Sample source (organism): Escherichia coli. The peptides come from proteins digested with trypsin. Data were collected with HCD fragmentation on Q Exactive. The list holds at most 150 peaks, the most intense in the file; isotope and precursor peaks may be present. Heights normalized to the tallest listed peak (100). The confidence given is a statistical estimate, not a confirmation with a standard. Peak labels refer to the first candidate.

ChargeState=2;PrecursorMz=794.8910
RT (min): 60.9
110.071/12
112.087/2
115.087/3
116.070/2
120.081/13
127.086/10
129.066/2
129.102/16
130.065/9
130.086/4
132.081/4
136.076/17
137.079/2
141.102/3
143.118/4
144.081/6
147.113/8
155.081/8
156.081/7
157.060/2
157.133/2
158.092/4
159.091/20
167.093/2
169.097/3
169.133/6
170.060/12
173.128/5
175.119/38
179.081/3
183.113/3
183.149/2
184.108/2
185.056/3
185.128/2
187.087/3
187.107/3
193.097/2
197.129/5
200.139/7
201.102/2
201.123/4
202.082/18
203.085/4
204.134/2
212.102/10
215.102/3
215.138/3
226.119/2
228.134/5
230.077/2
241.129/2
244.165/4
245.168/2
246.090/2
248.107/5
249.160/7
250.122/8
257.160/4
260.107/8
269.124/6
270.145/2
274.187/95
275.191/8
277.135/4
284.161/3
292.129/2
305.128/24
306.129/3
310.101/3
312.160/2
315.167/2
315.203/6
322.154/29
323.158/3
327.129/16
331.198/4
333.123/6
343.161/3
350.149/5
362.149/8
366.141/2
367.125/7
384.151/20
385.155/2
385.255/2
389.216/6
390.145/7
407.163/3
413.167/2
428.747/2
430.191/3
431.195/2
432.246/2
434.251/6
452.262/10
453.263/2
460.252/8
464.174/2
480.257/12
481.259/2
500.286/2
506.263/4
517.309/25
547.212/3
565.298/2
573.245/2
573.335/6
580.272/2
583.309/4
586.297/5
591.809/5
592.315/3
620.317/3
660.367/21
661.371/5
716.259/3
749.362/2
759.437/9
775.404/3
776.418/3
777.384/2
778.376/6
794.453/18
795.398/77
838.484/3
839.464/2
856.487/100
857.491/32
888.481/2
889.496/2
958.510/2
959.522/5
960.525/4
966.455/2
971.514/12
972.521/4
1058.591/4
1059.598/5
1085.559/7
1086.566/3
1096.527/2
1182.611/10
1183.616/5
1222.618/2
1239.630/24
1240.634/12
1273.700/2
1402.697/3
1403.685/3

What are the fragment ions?
856.487 y8; 274.187 y2; 175.119 y1; 857.491 y8 isotope; 322.154 a2; 1239.630 y12; 660.367 y6; 384.151 int GPND; 159.091 W immonium; 202.082 int ND-CO; 136.076 Y immonium; 327.129 int PND; 971.514 y9; 1240.634 y12 isotope; 212.102 int PN; 1182.611 y11; 127.086 int GP-CO; 759.437 y7; 275.191 y2 isotope; 155.081 int GP; 460.252 y4; 1085.559 y10; 169.133 int PV-CO; 269.124 int GPN; 573.335 y5; 389.216 y3; 661.371 y6 isotope; 591.809 y11++; 173.128 int SL-CO; 197.129 int PV; 1183.616 y11 isotope; 350.149 b2; 158.092 y1-NH3; 972.521 y9 isotope; 203.085 int ND-CO isotope; 201.123 int SL; 583.309 int PVSLAD; 257.160 y2-NH3; 1402.697 y13; 187.107 int VS; 716.259 b6-NH3; 323.158 a2 isotope; 1086.566 y10 isotope; 838.484 y8-H2O; 169.097 int VS-H2O; 592.315 y11++ isotope; 284.161 int PVS; 620.317 y12++; 183.113 int SL-H2O; 215.102 int DV; 230.077 int ND; 157.133 int LA-CO; 839.464 y8-NH3; 385.155 int GPND isotope; 185.128 int LA; 184.108 int PN-CO; 112.087 R-NH3 immonium; 428.747 y8++; 137.079 Y immonium isotope

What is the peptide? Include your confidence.
* WYGPNDPVSLADVR (prob. 0.99)

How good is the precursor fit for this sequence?
The calculated value is m/z 794.8914, and the resulting error is -0.4 ppm.

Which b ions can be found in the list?
b2.

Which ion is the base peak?
m/z 856.487 = y8; the last 8 residues (PVSLADVR), charge 1+.

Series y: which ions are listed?
y1, y2, y3, y4, y5, y6, y7, y8, y9, y10, y11, y12 and y13.